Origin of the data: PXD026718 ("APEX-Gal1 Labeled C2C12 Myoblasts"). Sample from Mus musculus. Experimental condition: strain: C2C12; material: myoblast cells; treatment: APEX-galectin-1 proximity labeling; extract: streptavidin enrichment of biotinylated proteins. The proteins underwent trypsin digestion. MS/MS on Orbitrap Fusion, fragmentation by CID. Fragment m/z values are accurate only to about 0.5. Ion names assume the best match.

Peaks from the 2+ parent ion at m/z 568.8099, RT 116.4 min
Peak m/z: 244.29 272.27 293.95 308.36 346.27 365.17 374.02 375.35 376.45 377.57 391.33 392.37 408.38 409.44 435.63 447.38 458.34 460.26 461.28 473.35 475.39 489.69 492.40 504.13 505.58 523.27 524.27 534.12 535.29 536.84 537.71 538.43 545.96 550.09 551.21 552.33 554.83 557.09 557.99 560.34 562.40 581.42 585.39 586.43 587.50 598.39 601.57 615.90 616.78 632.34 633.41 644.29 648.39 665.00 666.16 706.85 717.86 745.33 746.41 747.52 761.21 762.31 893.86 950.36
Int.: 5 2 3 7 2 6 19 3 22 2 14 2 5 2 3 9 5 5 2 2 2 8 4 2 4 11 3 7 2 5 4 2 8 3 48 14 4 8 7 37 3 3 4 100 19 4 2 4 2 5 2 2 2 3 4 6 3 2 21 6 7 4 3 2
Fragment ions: 376.45 y1 +K[+229.1629], 586.43 y3 +PI, 746.41 y4 +C[+57.0215], 374.02 y4++, 447.38 y5++ +F, 244.29 b2 +WG, 391.33 b3 +F, 551.21 b4 +C[+57.0215], 648.39 b5 +P, 523.27 a4, 377.57 y1 isotope, 392.37 b3 isotope, 552.33 b4 isotope, 587.50 y3 isotope, 747.52 y4 isotope
Peptide call: WGFC[+57.0215]PIK[+229.1629] (0.99)
PTMs: carbamidomethylation on C4 and a TMT 6/10/11-plex tag on K7; Formula: C52[13C]4H82N11[15N]O11S; Theoretical neutral mass: 1135.6051 Da; Precursor error: +0.1 ppm; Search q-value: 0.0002; Protein: C-type mannose receptor 2 (Mrc2, Q64449); Position in protein: 224-230; Species: Mus musculus; Observed mass: 1135.605 Da; Residues the ladder does not order: W1-G2